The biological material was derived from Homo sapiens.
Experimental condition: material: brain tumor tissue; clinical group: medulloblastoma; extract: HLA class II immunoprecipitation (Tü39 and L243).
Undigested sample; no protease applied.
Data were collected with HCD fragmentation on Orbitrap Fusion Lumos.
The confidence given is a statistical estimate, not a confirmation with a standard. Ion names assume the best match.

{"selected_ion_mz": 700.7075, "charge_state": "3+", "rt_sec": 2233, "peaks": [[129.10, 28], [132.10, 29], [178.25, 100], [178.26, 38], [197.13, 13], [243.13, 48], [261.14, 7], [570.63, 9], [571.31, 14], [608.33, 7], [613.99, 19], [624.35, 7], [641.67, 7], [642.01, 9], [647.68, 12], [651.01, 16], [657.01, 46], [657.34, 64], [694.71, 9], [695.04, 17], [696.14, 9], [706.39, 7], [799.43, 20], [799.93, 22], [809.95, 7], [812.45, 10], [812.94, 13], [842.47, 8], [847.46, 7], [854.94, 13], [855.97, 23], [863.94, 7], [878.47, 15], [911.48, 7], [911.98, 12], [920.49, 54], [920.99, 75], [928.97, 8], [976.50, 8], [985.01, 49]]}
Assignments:
132.10 → y1
261.14 → y2
809.95 → y13^2+
878.47 → y14^2+
706.39 → b11^2+
799.43 → b13^2+
855.97 → b14^2+
920.49 → b15^2+
985.01 → b16^2+
243.13 → y2-H2O
847.46 → b14-NH3^2+
911.48 → b15-H2O^2+
976.50 → b16-NH3^2+
694.71 → precursor-H2O^3+
695.04 → precursor-NH3^3+
799.93 → b13^2+ isotope
911.98 → b15-H2O^2+ isotope
920.99 → b15^2+ isotope
Proposed peptides:
1. TDKHFREKLQKADIEEI (probable, 90%)
Calculated mass: 2099.1011 Da; Protein: Nucleobindin-2 (NUCB2, P80303); Position in protein: 67-83; Order not shown by the fragments: T1-K3, F5-K11, A12-D13